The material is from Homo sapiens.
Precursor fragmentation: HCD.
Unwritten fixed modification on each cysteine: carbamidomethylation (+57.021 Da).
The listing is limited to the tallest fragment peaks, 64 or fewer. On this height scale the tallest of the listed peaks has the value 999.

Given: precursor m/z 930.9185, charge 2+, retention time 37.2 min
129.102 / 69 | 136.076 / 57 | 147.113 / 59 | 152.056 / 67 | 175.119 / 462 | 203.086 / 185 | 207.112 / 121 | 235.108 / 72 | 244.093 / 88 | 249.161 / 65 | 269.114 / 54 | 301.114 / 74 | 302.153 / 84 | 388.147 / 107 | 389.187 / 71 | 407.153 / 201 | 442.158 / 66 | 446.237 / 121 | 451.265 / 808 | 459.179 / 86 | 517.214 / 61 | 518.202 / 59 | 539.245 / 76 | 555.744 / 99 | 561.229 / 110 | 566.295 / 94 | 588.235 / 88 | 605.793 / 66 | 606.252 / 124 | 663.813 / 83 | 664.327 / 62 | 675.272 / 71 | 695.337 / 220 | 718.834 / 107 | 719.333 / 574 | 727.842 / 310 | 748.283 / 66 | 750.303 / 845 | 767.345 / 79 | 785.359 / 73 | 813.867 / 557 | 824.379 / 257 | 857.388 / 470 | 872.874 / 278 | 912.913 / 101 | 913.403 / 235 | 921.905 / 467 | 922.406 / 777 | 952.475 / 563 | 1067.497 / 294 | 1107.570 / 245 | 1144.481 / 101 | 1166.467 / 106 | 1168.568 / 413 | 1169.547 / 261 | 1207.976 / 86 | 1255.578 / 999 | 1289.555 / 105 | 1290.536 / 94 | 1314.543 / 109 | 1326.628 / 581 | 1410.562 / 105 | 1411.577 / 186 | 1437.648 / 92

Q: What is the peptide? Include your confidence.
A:
1. FSGDQASTDKEEDYIR - 99%

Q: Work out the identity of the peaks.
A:
Imm-Y: 136.076
y1: 175.119
a2: 207.112
b2: 235.108
internal-DQ: 244.093
internal-GDQ: 301.114
internal-SGDQ: 388.147
b4: 407.153
y3: 451.265
b5-H2O: 517.214
y4: 566.295
b6-H2O: 588.235
b6: 606.252
y11++: 663.813
b7-H2O: 675.272
y5: 695.337
y12-H2O++: 718.834
y12-NH3++: 719.333
y12++: 727.842
y13++: 785.359
y14++: 813.867
y6: 824.379
y15++: 857.388
precursor-H2O++: 921.905
precursor-NH3++: 922.406
y7: 952.475
y8: 1067.497
y9: 1168.568
y10: 1255.578
y11: 1326.628
b13: 1410.562
y12-NH3: 1437.648

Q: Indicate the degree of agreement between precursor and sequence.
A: With a calculated m/z of 930.9160, the error comes to +2.7 ppm.

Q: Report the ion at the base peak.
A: The identity of the m/z 1255.578 peak is y10: the last 10 residues (STDKEEDYIR), charge 1+.

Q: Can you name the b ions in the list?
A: b2, b4, b6 and b13.